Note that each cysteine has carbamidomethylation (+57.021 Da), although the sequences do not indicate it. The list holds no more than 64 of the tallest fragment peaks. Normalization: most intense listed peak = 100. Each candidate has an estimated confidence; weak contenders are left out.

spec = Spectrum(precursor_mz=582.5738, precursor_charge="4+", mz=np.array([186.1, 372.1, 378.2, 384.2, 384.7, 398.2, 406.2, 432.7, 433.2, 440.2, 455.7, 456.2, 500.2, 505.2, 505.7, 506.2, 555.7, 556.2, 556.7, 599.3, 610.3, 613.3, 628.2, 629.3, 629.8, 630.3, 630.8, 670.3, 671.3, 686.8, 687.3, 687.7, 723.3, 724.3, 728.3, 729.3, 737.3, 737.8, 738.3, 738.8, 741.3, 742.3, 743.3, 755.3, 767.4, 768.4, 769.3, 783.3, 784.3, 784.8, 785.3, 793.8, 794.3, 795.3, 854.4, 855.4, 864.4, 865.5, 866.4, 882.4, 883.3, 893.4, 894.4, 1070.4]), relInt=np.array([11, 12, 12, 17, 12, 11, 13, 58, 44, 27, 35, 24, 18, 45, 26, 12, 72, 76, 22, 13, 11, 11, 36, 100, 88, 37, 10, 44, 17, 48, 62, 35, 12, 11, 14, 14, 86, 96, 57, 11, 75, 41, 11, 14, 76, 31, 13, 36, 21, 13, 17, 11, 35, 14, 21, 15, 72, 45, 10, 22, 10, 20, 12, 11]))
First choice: KQLEELLTDFTVVSQRPAPR (confident)
Modified residues: none; Molecular formula: C103H171N29O32; Theoretical neutral mass: 2326.2645 Da; Mass error: +0.7 ppm; Intensity explained: 29%; Backbone bonds with an ion: 8 of 19; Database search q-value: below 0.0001; Protein: RuBisCO accumulation factor 1 (raf1, Q10XM9); Protein positions: 199-218; Species: Trichodesmium erythraeum; Precursor neutral mass: 2326.266 Da
Ions assigned:
629.3: y11(2+)
737.8: y13(2+)
556.2: y10(2+)
741.3: b6
687.3: y12(2+)
742.3: b6 M+1
628.2: b5
440.2: y4
854.4: b7
855.4: b7 M+1
406.2: y7(2+)
1070.4: b9
610.3: b5-H2O or y16(3+)

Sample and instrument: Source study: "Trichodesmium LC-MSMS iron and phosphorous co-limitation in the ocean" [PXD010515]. The sample was obtained from Trichodesmium erythraeum IMS101. Sample conditions: strain: IMS101. Peptides were generated by digestion with trypsin. The instrument in this experiment was Orbitrap Fusion. Fragment masses are of low resolution, good to about 0.5 m/z.